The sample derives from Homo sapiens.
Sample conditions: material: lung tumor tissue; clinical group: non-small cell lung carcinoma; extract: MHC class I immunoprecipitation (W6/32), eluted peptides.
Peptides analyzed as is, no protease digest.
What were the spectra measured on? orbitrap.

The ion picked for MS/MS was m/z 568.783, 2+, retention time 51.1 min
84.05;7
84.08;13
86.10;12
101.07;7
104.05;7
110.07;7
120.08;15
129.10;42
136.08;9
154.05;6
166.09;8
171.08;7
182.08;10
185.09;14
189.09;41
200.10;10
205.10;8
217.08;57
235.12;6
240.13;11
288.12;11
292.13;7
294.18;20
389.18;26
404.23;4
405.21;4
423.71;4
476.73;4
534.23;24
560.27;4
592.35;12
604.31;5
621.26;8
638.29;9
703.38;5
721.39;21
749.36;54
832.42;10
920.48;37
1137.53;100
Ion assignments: y(1) +F = 166.09 | y(2) +K = 294.18 | y(5) +GLQ = 592.35 | y(6) +E = 721.39 | y(8) +AQ = 920.48 | b(2) +SE = 217.08 | b(3) +A = 288.12 | y(3)-H2O = 404.23 | y(3)-NH3 = 405.21 | y(6)-H2O = 703.38 | y(7)-NH3 = 832.42 | a(2) = 189.09 | p-NH3++ = 560.27 | Imm-E-H2O = 84.05 | Imm-K-NH3 = 84.08 | Imm-L/I = 86.10 | Imm-Q = 101.07 | Imm-F = 120.08
Plausible peptides: {"SEAQEGLQKF": "very strong"}
Modifications: none
Intensity explained: 43%
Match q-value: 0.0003
Protein match: Vacuolar ATPase assembly protein VMA22 (VMA22, Q96NT0)
Position in protein: 72-81
Species: Homo sapiens
Measured neutral mass: 1135.551 Da